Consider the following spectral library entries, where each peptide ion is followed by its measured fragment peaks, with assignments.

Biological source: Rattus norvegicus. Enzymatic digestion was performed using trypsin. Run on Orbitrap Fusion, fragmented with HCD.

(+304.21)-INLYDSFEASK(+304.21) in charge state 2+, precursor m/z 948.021
418.299  100 [b1]
305.214  99 [whole tag]
451.320  75 [y1]
860.507  75
390.303  64 [a1]
532.342  63 [b2]
230.170  59
404.283  39
645.425  37 [b3]
538.353  34 [y2]
609.390  34 [y3]
923.516  34 [b5]
876.479  32
376.288  29
875.479  27
972.531  27 [y6]
619.337  22
388.288  22
175.119  20
1736.891  18
617.432  17 [a3]
1088.562  17
721.838  15
233.181  15
348.257  14
136.076  12 [imm Y]
323.225  12
738.433  12 [y4]
885.504  11 [y5]
1087.557  11 [y7]
504.347  11 [a2]
1287.663  11
808.487  10 [b4]
1010.547  10 [b6]
732.423  10
1491.745  10
120.081  9 [imm F]
248.194  9
376.252  9
1157.613  9 [b7]
Conf.: secure